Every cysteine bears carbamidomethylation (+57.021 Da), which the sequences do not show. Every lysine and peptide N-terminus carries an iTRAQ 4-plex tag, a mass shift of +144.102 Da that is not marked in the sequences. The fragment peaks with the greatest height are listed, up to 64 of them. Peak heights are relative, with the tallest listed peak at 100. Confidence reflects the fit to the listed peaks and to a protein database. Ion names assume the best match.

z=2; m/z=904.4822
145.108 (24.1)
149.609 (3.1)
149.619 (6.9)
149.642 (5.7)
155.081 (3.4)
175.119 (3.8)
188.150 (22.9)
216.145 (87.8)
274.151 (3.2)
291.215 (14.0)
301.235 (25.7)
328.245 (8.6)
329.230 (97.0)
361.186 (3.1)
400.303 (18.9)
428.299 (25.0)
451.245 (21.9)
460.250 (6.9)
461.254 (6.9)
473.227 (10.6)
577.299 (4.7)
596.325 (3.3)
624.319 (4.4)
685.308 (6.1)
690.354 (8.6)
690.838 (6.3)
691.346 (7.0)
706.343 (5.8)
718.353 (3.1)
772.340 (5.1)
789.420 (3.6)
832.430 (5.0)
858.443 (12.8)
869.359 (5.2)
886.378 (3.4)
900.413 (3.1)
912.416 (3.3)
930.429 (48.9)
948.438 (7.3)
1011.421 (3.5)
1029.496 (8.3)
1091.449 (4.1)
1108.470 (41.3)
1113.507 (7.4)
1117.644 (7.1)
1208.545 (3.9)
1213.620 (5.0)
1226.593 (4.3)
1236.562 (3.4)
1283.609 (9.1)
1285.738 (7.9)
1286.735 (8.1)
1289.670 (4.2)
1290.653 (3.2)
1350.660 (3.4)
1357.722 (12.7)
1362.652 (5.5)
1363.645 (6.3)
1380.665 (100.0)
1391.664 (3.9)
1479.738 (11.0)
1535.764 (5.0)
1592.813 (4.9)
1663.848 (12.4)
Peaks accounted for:
ion	m/z
y1	291.215
y2	451.245
y4	685.308
y5	772.340
y6	886.378
y8	1113.507
y9	1226.593
y10	1283.609
y11	1380.665
y11^2	690.838
y12	1479.738
y13	1592.813
b1	216.145
b2	329.230
b3	428.299
b12	1357.722
y6-17	869.359
y11-18	1362.652
y11-17	1363.645
a1	188.150
a2	301.235
a3	400.303
internal PG	155.081
cleaved tag	145.108
y11^2 isotope	691.346
First choice: AIVPGIVQNSPDCK and a sodium ion in place of a proton (+21.982 Da), position not fixed by the fragments 90%
Protein: L-lactate dehydrogenase C chain (Ldhc, P00342) | Position in protein: 119-132 | Observed mass: 1806.950 Da

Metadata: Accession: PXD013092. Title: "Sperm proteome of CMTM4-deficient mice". The analysed material came from Mus musculus. Experimental condition: material: sperm; itraq mix: Cmtm4 knockout and wild type. Enzyme: trypsin. Acquired on Q Exactive.